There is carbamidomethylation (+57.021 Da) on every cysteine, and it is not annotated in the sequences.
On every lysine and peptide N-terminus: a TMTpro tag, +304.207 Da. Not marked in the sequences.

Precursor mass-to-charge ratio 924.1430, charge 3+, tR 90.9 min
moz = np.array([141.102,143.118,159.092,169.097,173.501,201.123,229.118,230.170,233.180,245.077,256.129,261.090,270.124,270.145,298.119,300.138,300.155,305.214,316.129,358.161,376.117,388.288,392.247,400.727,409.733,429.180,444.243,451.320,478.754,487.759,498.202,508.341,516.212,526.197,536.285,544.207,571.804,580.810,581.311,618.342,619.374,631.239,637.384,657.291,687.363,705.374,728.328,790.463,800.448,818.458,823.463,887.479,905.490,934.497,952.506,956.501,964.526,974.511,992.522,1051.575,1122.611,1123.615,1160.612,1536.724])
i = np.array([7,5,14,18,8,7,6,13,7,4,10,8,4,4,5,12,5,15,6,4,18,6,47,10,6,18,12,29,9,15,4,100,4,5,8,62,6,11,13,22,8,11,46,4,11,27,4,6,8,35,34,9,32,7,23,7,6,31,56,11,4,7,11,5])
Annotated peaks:
| m/z | ion |
|---|---|
| 451.32 | y1 +K |
| 508.34 | y2 +G |
| 637.38 | y3 +E |
| 823.46 | y4 +W |
| 952.51 | y5 +E |
| 1051.58 | y6 +V |
| 1122.61 | y7 +A |
| 392.25 | b1 +S |
| 618.34 | b3 +PE |
| 705.37 | b4 +S |
| 818.46 | b5 +L |
| 905.49 | b6 +S |
| 992.52 | b7 +S |
| 1160.61 | b9 +PA |
| 619.37 | y3-18 |
| 934.50 | y5-18 |
| 687.36 | b4-18 |
| 800.45 | b5-18 |
| 887.48 | b6-18 |
| 974.51 | b7-18 |
| 790.46 | a5 |
| 964.53 | a7 |
| 141.10 | PA-28 internal |
| 169.10 | PA internal |
| 201.12 | SL internal |
| 229.12 | DL internal |
| 245.08 | ED internal |
| 256.13 | SPA internal |
| 261.09 | ME internal |
| 298.12 | EW-18 internal |
| 300.14 | PAM internal |
| 300.16 | DLA internal |
| 316.13 | EW internal |
| 358.16 | EDL internal |
| 376.12 | MED internal |
| 429.18 | PAME internal |
| 544.21 | PAMED internal |
| 657.29 | PAMEDL internal |
| 159.09 | imm W |
| 305.21 | whole tag |
Likeliest peptide: SPESLSSPAMEDLAVEWEGK (prob. 99%)
PTMs: only the fixed ones | Chemical formula: C109[13C]14H194N24[15N]4O41S | Precursor mass error: +1.6 ppm | Matched intensity: 81% | Cleavages seen: 14 of 19 | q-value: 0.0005 | Residues the ladder does not order: P2-E3, P8-A9, M10-L13

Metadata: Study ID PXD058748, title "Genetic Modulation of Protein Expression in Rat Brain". Source species: Rattus norvegicus. The sample: material: whole brain. Protease: trypsin. The instrument in this experiment was Orbitrap Fusion; ions were fragmented by HCD.